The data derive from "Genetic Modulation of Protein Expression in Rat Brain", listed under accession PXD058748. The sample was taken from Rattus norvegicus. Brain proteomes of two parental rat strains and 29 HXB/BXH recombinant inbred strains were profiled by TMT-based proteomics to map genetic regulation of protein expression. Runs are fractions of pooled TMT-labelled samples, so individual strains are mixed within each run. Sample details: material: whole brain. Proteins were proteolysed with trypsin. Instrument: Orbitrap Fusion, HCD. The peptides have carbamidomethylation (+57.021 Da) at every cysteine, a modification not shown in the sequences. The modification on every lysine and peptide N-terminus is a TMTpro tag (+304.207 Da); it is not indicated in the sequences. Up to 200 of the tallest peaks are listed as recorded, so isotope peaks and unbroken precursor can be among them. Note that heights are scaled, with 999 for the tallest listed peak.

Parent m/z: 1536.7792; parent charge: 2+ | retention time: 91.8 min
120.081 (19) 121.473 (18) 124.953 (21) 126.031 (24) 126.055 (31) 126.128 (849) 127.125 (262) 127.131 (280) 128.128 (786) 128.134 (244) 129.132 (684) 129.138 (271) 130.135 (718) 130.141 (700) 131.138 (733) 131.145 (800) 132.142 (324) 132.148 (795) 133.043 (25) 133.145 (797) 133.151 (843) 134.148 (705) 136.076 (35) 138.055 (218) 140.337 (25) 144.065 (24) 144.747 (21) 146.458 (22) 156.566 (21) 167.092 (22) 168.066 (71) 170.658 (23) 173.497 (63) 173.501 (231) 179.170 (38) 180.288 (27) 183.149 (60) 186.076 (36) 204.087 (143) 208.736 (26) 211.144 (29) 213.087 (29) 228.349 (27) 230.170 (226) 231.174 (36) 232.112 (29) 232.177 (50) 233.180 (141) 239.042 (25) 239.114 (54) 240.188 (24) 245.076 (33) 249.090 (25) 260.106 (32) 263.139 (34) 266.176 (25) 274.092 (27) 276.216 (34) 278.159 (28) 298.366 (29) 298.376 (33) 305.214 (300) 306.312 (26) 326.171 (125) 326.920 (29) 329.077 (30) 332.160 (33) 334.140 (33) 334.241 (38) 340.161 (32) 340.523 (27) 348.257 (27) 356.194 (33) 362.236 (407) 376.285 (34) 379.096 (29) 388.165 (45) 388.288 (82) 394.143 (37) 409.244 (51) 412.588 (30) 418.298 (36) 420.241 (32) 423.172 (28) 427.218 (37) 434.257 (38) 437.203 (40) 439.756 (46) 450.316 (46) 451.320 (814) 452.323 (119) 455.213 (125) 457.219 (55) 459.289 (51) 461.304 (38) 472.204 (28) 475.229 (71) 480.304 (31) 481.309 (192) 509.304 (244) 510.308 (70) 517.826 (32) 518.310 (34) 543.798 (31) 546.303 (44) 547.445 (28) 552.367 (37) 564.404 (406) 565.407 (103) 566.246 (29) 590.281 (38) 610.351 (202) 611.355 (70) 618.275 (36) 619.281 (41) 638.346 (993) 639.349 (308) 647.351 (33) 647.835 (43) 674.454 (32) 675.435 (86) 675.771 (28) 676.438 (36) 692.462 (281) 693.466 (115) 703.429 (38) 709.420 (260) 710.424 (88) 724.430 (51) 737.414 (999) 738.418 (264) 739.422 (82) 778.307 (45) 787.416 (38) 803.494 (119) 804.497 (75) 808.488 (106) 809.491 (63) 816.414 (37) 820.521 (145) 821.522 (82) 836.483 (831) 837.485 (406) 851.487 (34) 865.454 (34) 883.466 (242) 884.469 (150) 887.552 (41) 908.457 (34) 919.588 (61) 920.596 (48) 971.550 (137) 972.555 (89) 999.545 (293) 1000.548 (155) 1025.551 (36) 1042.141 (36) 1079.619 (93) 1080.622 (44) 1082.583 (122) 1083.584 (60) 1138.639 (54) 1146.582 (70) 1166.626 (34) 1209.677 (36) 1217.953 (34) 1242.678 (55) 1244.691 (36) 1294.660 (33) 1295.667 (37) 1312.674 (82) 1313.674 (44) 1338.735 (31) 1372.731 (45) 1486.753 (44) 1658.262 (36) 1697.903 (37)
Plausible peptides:
1. GFEVVYM(ox)TEPIDEYCVQQLK (99%)
Modified residues: oxidation on M7; Monoisotopic mass: 3071.5481 Da; Intensity explained: 82%; Backbone bonds with an ion: 15 of 19; Measured neutral mass: 3071.544 Da; Residues whose order the peaks leave open: T8-I11, D12-E13
Annotated peaks: imm. F = 120.081, reporter = 126.128, reporter = 127.125, reporter = 127.131, reporter = 128.128, reporter = 128.134, reporter = 129.132, reporter = 129.138, reporter = 130.135, reporter = 130.141, reporter = 131.138, reporter = 131.145, reporter = 132.142, reporter = 132.148, imm. C(cam) = 133.043, reporter = 133.145, reporter = 133.151, reporter = 134.148, imm. Y = 136.076, int(PI-CO) = 183.149, int(PI) = 211.144, int(CV-CO) = 232.112, int(DE) = 245.076, int(M(ox)T) = 249.090, int(CV) = 260.106, int(VY) = 263.139, whole tag = 305.214, int(PID) = 326.171, a1 = 334.241, int(VQQ) = 356.194, b1 = 362.236, int(CVQ) = 388.165, int(YCV) = 423.172, y1 = 451.320, y1 isotope = 452.323, int(EPID) = 455.213, a2 = 481.309, b2 = 509.304, b2 isotope = 510.308, y2 = 564.404, y2 isotope = 565.407, a3 = 610.351, a3 isotope = 611.355, int(PIDEY) = 618.275, b3 = 638.346, b3 isotope = 639.349, y3-H2O = 674.454, y3-NH3 = 675.435, y3-NH3 isotope = 676.438, y3 = 692.462, y3 isotope = 693.466, a4 = 709.420, a4 isotope = 710.424, b4 = 737.414, b4 isotope = 738.418, b4 2nd isotope = 739.422, int(PIDEYC) = 778.307, y4-NH3 = 803.494, y4-NH3 isotope = 804.497, a5 = 808.488, a5 isotope = 809.491, y4 = 820.521, y4 isotope = 821.522, b5 = 836.483, b5 isotope = 837.485, y5 = 919.588, y5 isotope = 920.596, a6 = 971.550, a6 isotope = 972.555, b6 = 999.545, b6 isotope = 1000.548, y6 = 1079.619, y6 isotope = 1080.622, b7-CH4SO = 1082.583, b7-CH4SO isotope = 1083.584, b7 = 1146.582, y7 = 1242.678, b9-CH4SO = 1312.674, b9-CH4SO isotope = 1313.674, y9 = 1486.753